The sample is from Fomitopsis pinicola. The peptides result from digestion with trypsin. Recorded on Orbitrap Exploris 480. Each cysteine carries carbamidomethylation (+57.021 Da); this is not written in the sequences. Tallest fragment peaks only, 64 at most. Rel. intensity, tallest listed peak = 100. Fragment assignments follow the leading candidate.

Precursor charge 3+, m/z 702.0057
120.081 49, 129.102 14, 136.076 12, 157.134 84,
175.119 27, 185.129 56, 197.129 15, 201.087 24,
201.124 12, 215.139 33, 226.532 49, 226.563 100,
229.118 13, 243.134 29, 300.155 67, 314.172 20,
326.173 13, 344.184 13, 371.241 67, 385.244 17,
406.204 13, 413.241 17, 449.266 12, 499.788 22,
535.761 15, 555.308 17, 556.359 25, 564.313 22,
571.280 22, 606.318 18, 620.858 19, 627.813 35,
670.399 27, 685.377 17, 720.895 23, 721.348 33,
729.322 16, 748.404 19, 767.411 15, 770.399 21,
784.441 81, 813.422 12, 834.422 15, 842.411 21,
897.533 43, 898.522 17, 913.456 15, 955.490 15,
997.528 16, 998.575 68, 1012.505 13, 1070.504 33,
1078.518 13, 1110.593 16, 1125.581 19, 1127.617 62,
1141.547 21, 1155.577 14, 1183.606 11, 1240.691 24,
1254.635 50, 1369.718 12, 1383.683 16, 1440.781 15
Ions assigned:
  175.119 y1
  406.204 y4
  606.318 y6
  721.348 y7
  834.422 y8
  1078.518 y10
  748.404 b7
  1141.547 b10
  571.280 b10(2+)
  1383.683 b12
  120.081 imm F
Possible sequences:
* EHAPSIIFMDEIDSIGSSR | probable
Mods: none
Monoisotopic mass: 2102.9943 Da
Bonds covered: 8 of 18
Observed mass: 2102.995 Da